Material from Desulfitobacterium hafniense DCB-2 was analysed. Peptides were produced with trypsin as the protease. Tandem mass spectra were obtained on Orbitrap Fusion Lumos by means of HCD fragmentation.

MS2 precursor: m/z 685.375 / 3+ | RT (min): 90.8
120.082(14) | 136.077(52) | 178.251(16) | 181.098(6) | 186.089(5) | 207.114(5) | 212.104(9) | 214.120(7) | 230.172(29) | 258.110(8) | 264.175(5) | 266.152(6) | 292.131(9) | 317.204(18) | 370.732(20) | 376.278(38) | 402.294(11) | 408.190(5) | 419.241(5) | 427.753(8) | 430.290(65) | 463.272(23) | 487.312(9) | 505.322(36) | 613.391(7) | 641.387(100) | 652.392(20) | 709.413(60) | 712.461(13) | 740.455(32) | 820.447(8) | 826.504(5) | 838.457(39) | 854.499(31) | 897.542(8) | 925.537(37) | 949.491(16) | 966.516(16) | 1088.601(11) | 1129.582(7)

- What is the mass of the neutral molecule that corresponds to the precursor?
  2053.103 Da, from (m/z − 1.00728) × 3.

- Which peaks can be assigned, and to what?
  m/z 376.278: y1 +K[TMT6plex]
m/z 505.322: y2 +E
m/z 652.392: y3 +F
m/z 709.413: y4 +G
m/z 838.457: y5 +E
m/z 966.516: y6 +Q
m/z 1129.582: y7 +Y
m/z 317.204: b1 +[TMT6plex]-S
m/z 430.290: b2 +L
m/z 641.387: b4 +PN
m/z 740.455: b5 +V
m/z 854.499: b6 +N
m/z 925.537: b7 +A
m/z 1088.601: b8 +Y
m/z 487.312: y2-H2O
m/z 820.447: y5-H2O
m/z 949.491: y6-NH3
m/z 402.294: a2
m/z 613.391: a4
m/z 712.461: a5
m/z 826.504: a6
m/z 897.542: a7
m/z 186.089: internal NA
m/z 212.104: internal PN
m/z 214.120: internal NV
m/z 258.110: internal QE
m/z 292.131: internal YQ
m/z 120.082: imm. F
m/z 136.077: imm. Y
m/z 230.172: cleaved tag

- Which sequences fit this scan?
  {"[TMT6plex]-SLPNVNAYQEGFEK[TMT6plex]": 0.99}

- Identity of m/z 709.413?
  The peak at m/z 709.413 belongs to y4, i.e. the last 4 residues (GFEK), charge 1+.

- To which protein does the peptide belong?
  Nitrate reductase (napA, B8G227), residues 463 to 476.

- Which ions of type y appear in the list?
  y1, y2, y3, y4, y5, y6 and y7.

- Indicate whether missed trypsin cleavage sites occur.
  No site was missed.